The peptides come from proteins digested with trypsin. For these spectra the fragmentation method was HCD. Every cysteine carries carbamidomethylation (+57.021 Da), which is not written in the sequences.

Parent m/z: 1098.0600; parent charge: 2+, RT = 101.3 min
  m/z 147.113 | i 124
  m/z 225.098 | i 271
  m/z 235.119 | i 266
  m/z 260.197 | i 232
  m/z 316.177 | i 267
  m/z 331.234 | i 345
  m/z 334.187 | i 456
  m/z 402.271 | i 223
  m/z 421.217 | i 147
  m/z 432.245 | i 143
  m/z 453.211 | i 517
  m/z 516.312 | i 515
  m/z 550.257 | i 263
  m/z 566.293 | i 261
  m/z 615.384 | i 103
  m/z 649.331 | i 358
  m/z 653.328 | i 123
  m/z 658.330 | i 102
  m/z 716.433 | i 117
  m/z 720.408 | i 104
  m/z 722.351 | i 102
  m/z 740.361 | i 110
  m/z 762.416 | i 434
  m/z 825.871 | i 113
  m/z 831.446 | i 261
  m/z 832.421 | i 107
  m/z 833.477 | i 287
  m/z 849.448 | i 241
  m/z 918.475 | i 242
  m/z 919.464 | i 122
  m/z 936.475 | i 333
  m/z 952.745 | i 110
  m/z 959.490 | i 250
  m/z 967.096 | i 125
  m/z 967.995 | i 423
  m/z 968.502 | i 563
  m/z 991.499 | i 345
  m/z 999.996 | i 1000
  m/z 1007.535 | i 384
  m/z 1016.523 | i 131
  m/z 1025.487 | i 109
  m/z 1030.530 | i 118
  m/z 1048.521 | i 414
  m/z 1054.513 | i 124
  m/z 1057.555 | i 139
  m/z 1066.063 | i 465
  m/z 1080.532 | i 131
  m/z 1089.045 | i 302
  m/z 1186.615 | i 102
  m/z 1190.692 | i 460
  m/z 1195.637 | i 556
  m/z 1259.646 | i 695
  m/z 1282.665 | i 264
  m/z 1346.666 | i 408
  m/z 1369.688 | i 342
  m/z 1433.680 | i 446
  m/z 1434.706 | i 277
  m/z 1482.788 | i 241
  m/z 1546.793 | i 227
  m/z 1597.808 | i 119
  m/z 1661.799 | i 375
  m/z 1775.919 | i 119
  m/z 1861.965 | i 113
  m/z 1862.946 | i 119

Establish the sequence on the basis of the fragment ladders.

Precursor m/z 1098.0600 at 2+ works out to 2194.105 Da neutral mass.

y series, reading in from the C-terminus, initial value water plus a proton (19.018):
y1 147.113: +128.095 = K
y2 260.197: +113.084 = L/I
y3 331.234: +71.037 = A
y4 402.271: +71.037 = A
y5 516.312: +114.041 = N
y6 615.384: +99.072 = V
y7 716.433: +101.049 = T
y(n) 1259.646: +543.213 = unidentified residues
y(n) 1346.666: +87.020 = S
y(n) 1433.680: +87.014 = S
y(n) 1661.799: +228.119 = possibly D + L/I, or E + V
MH+ minus the last y ion: 533.31 = unidentified residues

b fragments, read from the N-terminus, starting with one proton (1.007):
b(n) 334.187: +333.180 = unidentified residues
b(n) 421.217: +87.030 = S
b(n) 649.331: +228.114 = possibly D + L/I, or E + V
b(n) 762.416: +113.085 = L/I
b(n) 849.448: +87.032 = S
b(n) 936.475: +87.027 = S

From b 421.217, y 1661.799 and the neutral mass: 113.10 = L/I
From b 649.331, y 1661.799 and the neutral mass: 115.01 = D

Result: [333.180]SLDLSS[543.213]TVNAALK, incomplete where a mass is shown. L stands for leucine or isoleucine, which have the same mass.

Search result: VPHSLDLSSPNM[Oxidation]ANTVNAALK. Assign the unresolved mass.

333.180 Da is VPH, whose residues add up to 333.180.
543.213 Da is PNM[Oxidation]AN, whose residues add up to 543.211.
Whole peptide: calculated 2194.105 Da, measured 2194.105.

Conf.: 0.99
Assigned peaks: 1000.00 -> y19(2+), 1259.65 -> y12, 968.50 -> y19-CH4SO(2+) isotope, 1195.64 -> y12-CH4SO, 453.21 -> int(HSLD), 516.31 -> y5, 1066.06 -> parent-CH4SO(2+), 334.19 -> b3, 1433.68 -> y14, 762.42 -> b7, 968.00 -> y19-CH4SO(2+), 1048.52 -> y20(2+), 1346.67 -> y13, 1661.80 -> y16, 649.33 -> b6, 991.50 -> y19-NH3(2+), 331.23 -> y3, 936.48 -> b9, 1089.05 -> parent-H2O(2+), 225.10 -> int(HS), 316.18 -> b3-H2O, 235.12 -> int(PH), 831.45 -> b8-H2O, 918.48 -> b9-H2O, 1482.79 -> y15-CH4SO, 849.45 -> b8, 260.20 -> y2, 1546.79 -> y15, 402.27 -> y4, 421.22 -> b4, 1016.52 -> y20-CH4SO(2+), 147.11 -> y1, 1030.53 -> y10-H2O, 716.43 -> y7, 1861.97 -> y18, 740.36 -> b14(2+), 615.38 -> y6